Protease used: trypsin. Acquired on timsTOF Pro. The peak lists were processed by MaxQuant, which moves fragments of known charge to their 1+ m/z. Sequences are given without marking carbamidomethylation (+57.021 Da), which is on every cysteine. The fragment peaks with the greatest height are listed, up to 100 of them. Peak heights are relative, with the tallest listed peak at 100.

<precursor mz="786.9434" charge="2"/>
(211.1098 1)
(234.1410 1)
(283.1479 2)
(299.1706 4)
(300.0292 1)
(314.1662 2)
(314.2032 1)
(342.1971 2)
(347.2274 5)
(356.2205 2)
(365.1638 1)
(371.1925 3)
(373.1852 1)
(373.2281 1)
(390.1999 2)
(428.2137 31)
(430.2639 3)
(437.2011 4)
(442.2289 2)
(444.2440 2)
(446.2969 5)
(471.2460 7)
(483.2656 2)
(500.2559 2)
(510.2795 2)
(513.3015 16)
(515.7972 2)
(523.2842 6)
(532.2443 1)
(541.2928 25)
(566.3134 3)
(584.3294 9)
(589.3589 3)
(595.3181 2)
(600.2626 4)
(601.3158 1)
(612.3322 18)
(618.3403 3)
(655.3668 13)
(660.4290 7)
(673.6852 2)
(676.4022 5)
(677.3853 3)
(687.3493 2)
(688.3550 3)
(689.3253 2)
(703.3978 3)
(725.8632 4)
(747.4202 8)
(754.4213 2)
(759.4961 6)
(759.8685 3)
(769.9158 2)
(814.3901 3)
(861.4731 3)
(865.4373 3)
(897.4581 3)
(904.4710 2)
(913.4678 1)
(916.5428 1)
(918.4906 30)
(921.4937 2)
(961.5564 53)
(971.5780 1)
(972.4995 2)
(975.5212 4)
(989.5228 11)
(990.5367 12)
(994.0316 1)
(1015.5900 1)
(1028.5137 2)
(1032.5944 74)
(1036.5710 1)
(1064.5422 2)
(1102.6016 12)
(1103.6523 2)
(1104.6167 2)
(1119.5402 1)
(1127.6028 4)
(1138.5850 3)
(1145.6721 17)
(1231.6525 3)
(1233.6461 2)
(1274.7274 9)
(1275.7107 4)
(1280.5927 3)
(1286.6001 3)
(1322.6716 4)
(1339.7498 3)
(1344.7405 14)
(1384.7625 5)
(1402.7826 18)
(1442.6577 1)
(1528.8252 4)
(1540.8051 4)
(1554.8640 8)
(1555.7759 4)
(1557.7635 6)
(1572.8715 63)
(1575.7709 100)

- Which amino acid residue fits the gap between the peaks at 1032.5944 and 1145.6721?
  The peaks are 113.0777 apart, matching leucine or isoleucine (L/I) with residue mass 113.0841.

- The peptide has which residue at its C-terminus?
  It is lysine (K).

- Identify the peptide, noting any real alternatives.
  GIQEIADSVK(hib)VLSK
How sure: fairly high, 90%
Not ruled out: -

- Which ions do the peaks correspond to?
  y2+ = 234.1410 | b3+ = 299.1706 | y3+ = 347.2274 | internal IQE = 371.1925 | b4+ = 428.2137 | internal QEIA = 442.2289 | y4+ = 446.2969 | a5+ = 513.3015 | b5-H2O+ = 523.2842 | b5+ = 541.2928 | b6-NH3+ = 595.3181 | b6+ = 612.3322 | y5+ = 660.4290 | y6+ = 759.4961 | b8+ = 814.3901 | b9+ = 913.4678 | y8+ = 961.5564 | y9+ = 1032.5944 | b10+ = 1127.6028 | y10+ = 1145.6721 | y11+ = 1274.7274 | b12+ = 1339.7498 | y12-H2O+ = 1384.7625 | y12+ = 1402.7826

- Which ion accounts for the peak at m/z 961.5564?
  m/z 961.5564 is y8+: the last 8 residues (DSVKVLSK), charge 1+.

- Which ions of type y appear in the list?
  y2, y3, y4, y5, y6, y8, y9, y10, y11 and y12.

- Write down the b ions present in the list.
  b3, b4, b5, b6, b8, b9, b10 and b12.